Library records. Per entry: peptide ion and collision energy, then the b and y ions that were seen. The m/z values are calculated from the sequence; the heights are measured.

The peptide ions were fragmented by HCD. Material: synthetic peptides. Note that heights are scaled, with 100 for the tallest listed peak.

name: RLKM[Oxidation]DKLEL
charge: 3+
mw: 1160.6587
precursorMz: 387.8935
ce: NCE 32
mz_values: [132.102, 261.145, 270.192, 273.165, 330.679, 394.726, 398.287, 451.268, 502.324, 515.789, 545.323, 617.350, 660.350, 788.445]
intensity_values: [100, 6, 50, 3, 16, 27, 70, 23, 6, 17, 7, 7, 26, 8]
annotation: ["y_1", "y_2", "b_2", "b_4^2", "b_5^2", "b_6^2", "b_3", "b_7^2", "y_4", "b_8^2", "b_4", "y_5", "b_5", "b_6"]

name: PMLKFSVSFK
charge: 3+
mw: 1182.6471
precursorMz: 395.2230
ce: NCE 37
mz_values: [147.113, 229.101, 294.181, 342.185, 381.213, 445.744, 480.282, 567.314, 714.382, 842.477]
intensity_values: [100, 48, 37, 8, 43, 7, 12, 22, 23, 10]
annotation: ["y_1", "b_2", "y_2", "b_3", "y_3", "b_8^2", "y_4", "y_5", "y_6", "y_7"]

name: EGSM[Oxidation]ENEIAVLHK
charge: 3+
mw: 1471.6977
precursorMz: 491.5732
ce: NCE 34
mz_values: [147.113, 187.071, 248.666, 284.172, 340.726, 397.256, 405.248, 421.139, 462.269, 496.324, 550.181, 567.361, 664.224, 680.445, 793.267, 809.488, 923.531, 1052.573]
intensity_values: [10, 2, 4, 53, 3, 36, 1, 3, 1, 28, 2, 100, 4, 15, 8, 4, 3, 1]
annotation: ["y_1", "b_2", "y_4^2", "y_2", "y_6^2", "y_3", "y_7^2", "b_4", "y_8^2", "y_4", "b_5", "y_5", "b_6", "y_6", "b_7", "y_7", "y_8", "y_9"]

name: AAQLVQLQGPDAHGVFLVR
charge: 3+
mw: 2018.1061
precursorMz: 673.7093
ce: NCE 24
mz_values: [143.081, 175.119, 271.140, 274.187, 384.224, 387.271, 414.248, 449.767, 483.293, 507.280, 534.340, 555.806, 584.317, 611.351, 633.408, 648.346, 690.430, 704.888, 724.435, 743.394, 768.918, 818.452, 827.489, 852.494, 874.994, 898.526, 909.515, 923.005, 939.023, 974.542, 1013.553, 1110.605, 1121.595, 1167.627, 1295.686, 1408.770, 1536.828]
intensity_values: [20, 8, 100, 3, 67, 2, 4, 8, 39, 2, 6, 19, 91, 10, 2, 33, 10, 59, 11, 1, 74, 87, 5, 4, 46, 3, 2, 1, 6, 1, 1, 4, 1, 10, 2, 1, 1]
annotation: ["b_2", "y_1", "b_3", "y_2", "b_4", "y_3", "y_7^2", "y_8^2", "b_5", "y_9^2", "y_4", "y_10^2", "y_11^2", "b_6", "y_5", "y_12^2", "y_6", "y_13^2", "b_7", "b_15^2", "y_14^2", "y_15^2", "y_7", "b_8", "y_16^2", "y_8", "b_9", "b_18^2", "y_17^2", "y_18^2", "y_9", "y_10", "b_11", "y_11", "y_12", "y_13", "y_14"]

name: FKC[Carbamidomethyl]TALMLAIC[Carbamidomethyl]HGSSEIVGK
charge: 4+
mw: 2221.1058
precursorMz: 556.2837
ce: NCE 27
mz_values: [147.113, 204.134, 303.203, 304.647, 361.189, 388.711, 416.287, 419.880, 426.709, 457.241, 457.575, 501.255, 537.249, 537.256, 593.798, 608.286, 629.316, 655.327, 685.858, 721.370, 751.379, 776.415, 807.921, 852.411, 913.474, 1073.504]
intensity_values: [8, 12, 5, 3, 4, 3, 3, 3, 6, 10, 9, 8, 28, 28, 34, 16, 100, 3, 91, 33, 53, 15, 8, 19, 8, 6]
annotation: ["y_1", "y_2", "y_3", "b_5^2", "b_6^2", "y_8^2", "y_4", "y_12^3", "b_7^2", "y_9^2", "y_13^3", "y_14^3", "b_4", "y_10^2", "y_11^2", "b_5", "y_12^2", "b_11^2", "y_13^2", "b_6", "y_14^2", "y_8", "y_15^2", "b_7", "y_9", "y_10"]